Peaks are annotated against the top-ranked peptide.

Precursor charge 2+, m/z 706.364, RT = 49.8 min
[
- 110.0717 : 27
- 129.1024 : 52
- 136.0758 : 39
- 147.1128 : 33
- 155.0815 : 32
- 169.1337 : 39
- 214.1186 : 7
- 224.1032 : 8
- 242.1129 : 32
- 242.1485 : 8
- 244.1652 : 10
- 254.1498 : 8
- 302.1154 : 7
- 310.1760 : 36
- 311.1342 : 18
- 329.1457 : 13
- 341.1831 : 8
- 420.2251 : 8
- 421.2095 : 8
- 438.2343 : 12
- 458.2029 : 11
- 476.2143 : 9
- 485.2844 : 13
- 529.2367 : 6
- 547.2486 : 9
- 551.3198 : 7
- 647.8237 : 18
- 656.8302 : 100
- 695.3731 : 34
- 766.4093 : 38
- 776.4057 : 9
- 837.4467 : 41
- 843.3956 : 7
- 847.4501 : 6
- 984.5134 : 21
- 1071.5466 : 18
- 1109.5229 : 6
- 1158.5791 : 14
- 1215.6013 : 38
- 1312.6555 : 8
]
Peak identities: y1-H2O (129.1024); imm Y (136.0758); y1 (147.1128); internal PG (155.0815); a2 (169.1337); internal PGS-H2O (224.1032); internal PGS (242.1129); internal LQ (242.1485); b3 (254.1498); y2 (310.1760); internal PGSS (329.1457); b4 (341.1831); y3-H2O (420.2251); y3-NH3 (421.2095); y3 (438.2343); internal PGSSF (476.2143); internal PGSSFA (547.2486); y4 (551.3198); y13-H2O++ (647.8237); y13++ (656.8302); y6 (695.3731); y7 (766.4093); y8 (837.4467); b10-H2O (843.3956); y9 (984.5134); y10 (1071.5466); y11 (1158.5791); y12 (1215.6013); y13 (1312.6555)
Sequence: VPGSSFAAGSLQYK (99%)
PTMs: none; Formula: C64H98N16O20; Theoretical neutral mass: 1410.7143 Da; Share of listed intensity explained: 85%; Backbone bonds with an ion: 12 of 13; Source protein: E1A-binding protein p400 (Ep400, Q8CHI8); Position in protein: 1377-1390; Organism: Mus musculus; Stretches of unproven order: G9-S10

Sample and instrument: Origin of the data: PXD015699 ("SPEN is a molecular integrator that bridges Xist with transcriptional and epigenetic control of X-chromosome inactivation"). Sample organism: Mus musculus. Sample details: material: nuclear extract; extract: GFP-trap immunoprecipitate. Protease used: trypsin. Instrument: Q Exactive HF-X (fragmentation by HCD).